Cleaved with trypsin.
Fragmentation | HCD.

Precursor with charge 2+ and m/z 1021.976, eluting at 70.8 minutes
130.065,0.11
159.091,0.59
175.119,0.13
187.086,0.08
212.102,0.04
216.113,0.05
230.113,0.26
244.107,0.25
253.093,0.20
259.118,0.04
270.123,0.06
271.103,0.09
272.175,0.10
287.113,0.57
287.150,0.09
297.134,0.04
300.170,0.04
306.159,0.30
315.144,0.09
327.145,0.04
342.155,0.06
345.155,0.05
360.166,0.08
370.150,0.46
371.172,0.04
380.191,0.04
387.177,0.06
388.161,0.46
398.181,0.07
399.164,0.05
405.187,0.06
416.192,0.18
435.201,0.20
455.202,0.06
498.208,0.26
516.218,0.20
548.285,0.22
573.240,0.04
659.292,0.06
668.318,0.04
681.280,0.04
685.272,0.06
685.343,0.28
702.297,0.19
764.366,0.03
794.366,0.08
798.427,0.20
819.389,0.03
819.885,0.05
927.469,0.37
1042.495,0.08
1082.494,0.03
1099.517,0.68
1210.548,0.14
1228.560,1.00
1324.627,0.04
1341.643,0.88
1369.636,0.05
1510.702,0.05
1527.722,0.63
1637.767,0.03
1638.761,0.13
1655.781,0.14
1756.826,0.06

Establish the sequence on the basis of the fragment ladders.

The precursor is at m/z 1021.976, its charge is 2+, and its neutral mass is 2041.937 Da.

Reading from the C-terminal end, the y series starts at water plus a proton (19.018):
y1 175.119: +156.101 = R
y2 306.159: +131.040 = M
y3 435.201: +129.042 = E
y4 548.285: +113.084 = L/I
y5 685.343: +137.058 = H
y6 798.427: +113.084 = L/I
y7 927.469: +129.042 = E
y8 1042.495: +115.026 = D
y9 1099.517: +57.022 = G
y10 1228.560: +129.043 = E
y11 1341.643: +113.083 = L/I
y12 1527.722: +186.079 = W
y13 1655.781: +128.059 = Q
y14 1756.826: +101.045 = T
Step from the final y ion to the whole peptide (MH+): 286.12 = unidentified residues

Take a proton (1.007) as the start and read the b series from the N-terminus:
b 287.113: +286.106 = unidentified residues
b 388.161: +101.048 = T
b 516.218: +128.057 = Q
b 702.297: +186.079 = W

Partial sequence: <286.106>TQWLEGDELHLEMR. L = Leu or Ile.

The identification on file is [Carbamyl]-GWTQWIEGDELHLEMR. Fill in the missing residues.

[Carbamyl]-GW weighs 286.107, for the gap of 286.106.
Whole peptide: calculated 2041.932 Da, measured 2041.937.

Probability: 99%
What each peak is:
y(1)	175.119
y(2)	306.159
y(3)	435.201
y(4)	548.285
y(5)	685.343
y(6)	798.427
y(7)	927.469
y(8)	1042.495
y(9)	1099.517
y(10)	1228.560
y(11)	1341.643
y(12)	1527.722
y(12) 2+	764.366
y(13)	1655.781
y(14)	1756.826
b(2)	287.113
b(3)	388.161
b(4)	516.218
b(5)	702.297
y(5)-NH3	668.318
y(9)-NH3	1082.494
y(10)-H2O	1210.548
y(11)-NH3	1324.627
y(12)-NH3	1510.702
y(13)-H2O	1637.767
y(13)-NH3	1638.761
y(13)-H2O 2+	819.389
y(13)-NH3 2+	819.885
b(3)-H2O	370.150
b(4)-H2O	498.208
b(5)-NH3	685.272
a(2)	259.118
a(3)	360.166
TQ-H2O internal	212.102
TQ internal	230.113
WI-CO internal	272.175
QW-CO internal	287.150
WI internal	300.170
QW internal	315.144
ELH internal	380.191
WTQ-H2O internal	398.181
WTQ internal	416.192
imm W	159.091